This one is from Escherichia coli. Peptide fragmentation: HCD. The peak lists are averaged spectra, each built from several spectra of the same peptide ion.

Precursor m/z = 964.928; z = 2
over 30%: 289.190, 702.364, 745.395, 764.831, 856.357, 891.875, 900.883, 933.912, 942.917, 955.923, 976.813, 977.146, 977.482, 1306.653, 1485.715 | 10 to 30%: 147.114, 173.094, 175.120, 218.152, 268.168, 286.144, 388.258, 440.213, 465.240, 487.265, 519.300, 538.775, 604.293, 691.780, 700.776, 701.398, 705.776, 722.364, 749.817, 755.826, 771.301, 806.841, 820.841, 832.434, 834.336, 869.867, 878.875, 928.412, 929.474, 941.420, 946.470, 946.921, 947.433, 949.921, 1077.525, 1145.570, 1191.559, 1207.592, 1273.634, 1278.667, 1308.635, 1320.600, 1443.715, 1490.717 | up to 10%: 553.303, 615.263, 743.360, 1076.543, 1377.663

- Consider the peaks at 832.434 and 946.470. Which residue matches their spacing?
  Spacing 114.036 -> asparagine (N), residue mass 114.043.

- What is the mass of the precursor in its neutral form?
  (m/z − 1.00728) × 2 = 1927.841 Da.

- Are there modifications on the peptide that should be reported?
  Yes, the following: a potassium ion in place of a proton on D4.

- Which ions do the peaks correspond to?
  y1 147.114
y2 218.152
y3 289.190
y4 388.258
y5 519.300
y7 745.395
y8 832.434
y9 946.470
y10 1077.525
y11 1191.559
y12 1320.600
y14 1490.717
b2 173.094
b3-H2O 268.168
b8-H2O 834.336
parent-H2O++ 955.923

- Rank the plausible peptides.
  {"ATIDGLENMNSPEMVAAK and a potassium ion in place of a proton (+37.956 Da), position not fixed by the fragments": "confident"}